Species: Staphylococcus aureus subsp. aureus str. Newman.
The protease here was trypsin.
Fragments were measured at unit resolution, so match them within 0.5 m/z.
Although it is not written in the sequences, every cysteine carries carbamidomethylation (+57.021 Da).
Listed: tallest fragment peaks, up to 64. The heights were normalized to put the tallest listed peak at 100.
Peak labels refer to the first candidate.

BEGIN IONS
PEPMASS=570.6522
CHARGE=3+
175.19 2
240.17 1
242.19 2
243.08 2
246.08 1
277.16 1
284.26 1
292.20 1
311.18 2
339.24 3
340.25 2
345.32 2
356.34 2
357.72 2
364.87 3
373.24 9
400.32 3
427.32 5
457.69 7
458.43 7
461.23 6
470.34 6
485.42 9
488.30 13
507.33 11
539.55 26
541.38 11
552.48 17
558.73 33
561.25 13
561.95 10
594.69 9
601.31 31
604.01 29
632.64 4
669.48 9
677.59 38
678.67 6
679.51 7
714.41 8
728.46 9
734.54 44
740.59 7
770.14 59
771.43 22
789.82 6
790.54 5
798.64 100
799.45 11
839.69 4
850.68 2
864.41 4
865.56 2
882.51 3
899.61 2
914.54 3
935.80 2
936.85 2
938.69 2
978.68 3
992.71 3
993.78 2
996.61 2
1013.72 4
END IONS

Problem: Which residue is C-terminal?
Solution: That is lysine (K).

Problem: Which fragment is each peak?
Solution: 373.24 (y3 +PEK); 488.30 (y4 +D); 601.31 (y5 +L); 714.41 (y6 +L); 357.72 (y6++); 771.43 (y7 +G); 899.61 (y8 +Q); 507.33 (y9++ +N); 485.42 (b4); 996.61 (b9); 882.51 (y8-NH3); 679.51 (b6-H2O); 461.23 (b8-H2O++); 669.48 (b12++ or a6)

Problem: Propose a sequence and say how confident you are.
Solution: EKLNIVNQGLLDPEK 0.99

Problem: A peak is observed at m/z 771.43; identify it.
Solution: The ion y7 accounts for m/z 771.43: the last 7 residues (GLLDPEK), charge 1+.